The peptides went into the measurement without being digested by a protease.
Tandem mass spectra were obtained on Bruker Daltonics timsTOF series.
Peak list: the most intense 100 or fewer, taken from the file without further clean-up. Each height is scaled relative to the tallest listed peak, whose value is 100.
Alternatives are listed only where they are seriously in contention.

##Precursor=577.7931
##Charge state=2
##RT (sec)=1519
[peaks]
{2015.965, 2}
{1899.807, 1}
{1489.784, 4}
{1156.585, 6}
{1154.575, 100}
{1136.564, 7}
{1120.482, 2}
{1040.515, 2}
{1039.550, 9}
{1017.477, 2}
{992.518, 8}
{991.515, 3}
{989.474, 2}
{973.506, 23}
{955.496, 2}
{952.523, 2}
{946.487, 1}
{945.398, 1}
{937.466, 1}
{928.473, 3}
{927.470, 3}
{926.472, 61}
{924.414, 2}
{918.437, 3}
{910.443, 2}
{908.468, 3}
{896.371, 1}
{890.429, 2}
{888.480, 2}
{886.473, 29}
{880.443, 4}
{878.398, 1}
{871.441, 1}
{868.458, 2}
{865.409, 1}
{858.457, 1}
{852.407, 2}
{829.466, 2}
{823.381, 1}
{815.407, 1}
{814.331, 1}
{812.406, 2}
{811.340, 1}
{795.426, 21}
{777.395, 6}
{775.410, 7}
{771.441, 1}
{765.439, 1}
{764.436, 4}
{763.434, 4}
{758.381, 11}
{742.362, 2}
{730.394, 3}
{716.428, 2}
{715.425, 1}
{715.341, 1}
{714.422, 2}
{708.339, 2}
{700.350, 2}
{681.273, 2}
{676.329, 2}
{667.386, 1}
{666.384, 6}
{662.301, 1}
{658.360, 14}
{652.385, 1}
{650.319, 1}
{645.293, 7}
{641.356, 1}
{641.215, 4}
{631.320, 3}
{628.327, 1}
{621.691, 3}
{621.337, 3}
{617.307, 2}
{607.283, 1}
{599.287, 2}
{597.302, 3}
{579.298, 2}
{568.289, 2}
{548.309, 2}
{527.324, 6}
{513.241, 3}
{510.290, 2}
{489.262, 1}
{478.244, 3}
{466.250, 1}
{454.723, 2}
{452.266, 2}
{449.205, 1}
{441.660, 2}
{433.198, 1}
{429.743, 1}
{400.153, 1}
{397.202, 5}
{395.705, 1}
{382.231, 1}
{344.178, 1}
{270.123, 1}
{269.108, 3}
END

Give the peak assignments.
269.108: y2
397.202: y3
454.723: y7-H2O 2+
478.244: b8-H2O 2+
510.290: y4
527.324: int ERIK
617.307: a5
645.293: b5
666.384: y5
667.386: y5 iso1
730.394: a6
758.381: b6
795.426: y6
868.458: b7-H2O
886.473: b7
908.468: y7-H2O
926.472: y7
927.470: y7 iso1
928.473: y7 iso2
955.496: b8-H2O
973.506: b8
1039.550: y8
1154.575: parent

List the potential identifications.
- DIMERIKSY | 99%

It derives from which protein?
Zinc finger protein 14 homolog (ZFP14, Q9HCL3), residues 104 to 112.

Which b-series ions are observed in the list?
b5, b6, b7 and b8.

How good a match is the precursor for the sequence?
The mass error is -7.4 ppm, as the calculated m/z is 577.7973.